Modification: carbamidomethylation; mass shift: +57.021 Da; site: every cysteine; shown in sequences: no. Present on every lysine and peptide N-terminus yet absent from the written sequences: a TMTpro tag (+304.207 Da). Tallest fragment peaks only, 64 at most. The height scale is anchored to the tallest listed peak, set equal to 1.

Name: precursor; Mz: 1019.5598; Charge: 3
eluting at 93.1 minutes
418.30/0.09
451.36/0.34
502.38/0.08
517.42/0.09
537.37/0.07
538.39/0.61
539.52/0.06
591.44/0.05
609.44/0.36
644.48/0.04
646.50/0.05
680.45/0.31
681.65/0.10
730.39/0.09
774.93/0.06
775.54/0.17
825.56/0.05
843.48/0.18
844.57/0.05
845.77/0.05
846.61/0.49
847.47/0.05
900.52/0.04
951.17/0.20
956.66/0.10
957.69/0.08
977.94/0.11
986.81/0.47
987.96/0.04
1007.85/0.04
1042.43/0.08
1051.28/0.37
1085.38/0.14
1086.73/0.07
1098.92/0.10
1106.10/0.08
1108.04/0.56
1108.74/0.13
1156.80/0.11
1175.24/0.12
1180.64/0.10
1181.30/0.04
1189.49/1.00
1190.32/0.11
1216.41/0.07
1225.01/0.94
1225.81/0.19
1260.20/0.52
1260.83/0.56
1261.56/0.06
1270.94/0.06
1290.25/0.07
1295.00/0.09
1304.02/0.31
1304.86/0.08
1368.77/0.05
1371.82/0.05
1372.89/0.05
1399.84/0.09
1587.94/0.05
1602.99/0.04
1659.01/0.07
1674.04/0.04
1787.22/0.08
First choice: LVEEAPAPFLSEAQNAELYAASK - 90%
Mods: only the fixed ones | Elemental formula: C126[13C]14H220N28[15N]4O43 | Theoretical neutral mass: 3055.6363 Da | Mass error: +7.0 ppm | Explained intensity: 73% | Cleavages seen: 17 of 22 | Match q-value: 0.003
Peak assignments:
1189.49,b19^2+
1225.01,b20^2+
538.39,y2
1108.04,b18^2+
1260.20,b21^2+
846.61,b5
986.81,b16^2+
1051.28,b17^2+
609.44,y3
451.36,y1
680.45,y4
1304.02,b22^2+
951.17,b15^2+
843.48,y5 or y13^2+
775.54,b4
1156.80,y8
681.65,y4 isotope
956.66,y6
730.39,b11^2+
517.42,b2
1295.00,b22-18^2+
418.30,b1
1106.10,y18^2+
1659.01,b13
539.52,y2 isotope
591.44,y3-18
847.47,b5 isotope
1371.82,b10
1587.94,b12
825.56,y5-18
646.50,b3
1372.89,b10 isotope

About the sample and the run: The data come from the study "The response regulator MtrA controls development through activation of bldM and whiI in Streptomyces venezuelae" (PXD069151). Taxonomy: Streptomyces venezuelae. Recorded for this sample: strain: NRRL B-65442; material: mycelium from agar colonies; time: 5 days; mixed channels: wild type and mtrA deletion, each on MYM agar and R2YE agar; genome: NZ_CP018074.1. The digest was prepared with trypsin. The mass spectrometer used was Orbitrap Eclipse, with CID as the fragmentation method. Expect fragment mass errors of up to 0.5 m/z.